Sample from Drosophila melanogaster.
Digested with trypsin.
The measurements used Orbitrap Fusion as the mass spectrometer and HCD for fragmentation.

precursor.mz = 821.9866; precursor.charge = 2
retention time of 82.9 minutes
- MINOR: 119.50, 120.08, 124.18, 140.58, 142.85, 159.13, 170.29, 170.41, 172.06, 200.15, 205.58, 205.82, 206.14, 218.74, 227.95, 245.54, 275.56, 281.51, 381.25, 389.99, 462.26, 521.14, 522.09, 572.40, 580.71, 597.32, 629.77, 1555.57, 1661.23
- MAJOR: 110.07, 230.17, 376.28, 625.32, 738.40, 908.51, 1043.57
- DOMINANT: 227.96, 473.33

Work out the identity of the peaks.
230.17 cleaved tag
376.28 y1
462.26 b2
473.33 y2
572.40 y3
597.32 a3
625.32 b3
738.40 b4
908.51 b6

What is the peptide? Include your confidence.
- (tmt)-TMYLLGYVPK(tmt)	confident

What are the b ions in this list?
b2, b3, b4 and b6.

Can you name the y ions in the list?
y1, y2 and y3.

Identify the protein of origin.
Coatomer subunit beta' (beta'COP, O62621), residues 562 to 571.

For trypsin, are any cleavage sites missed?
None present.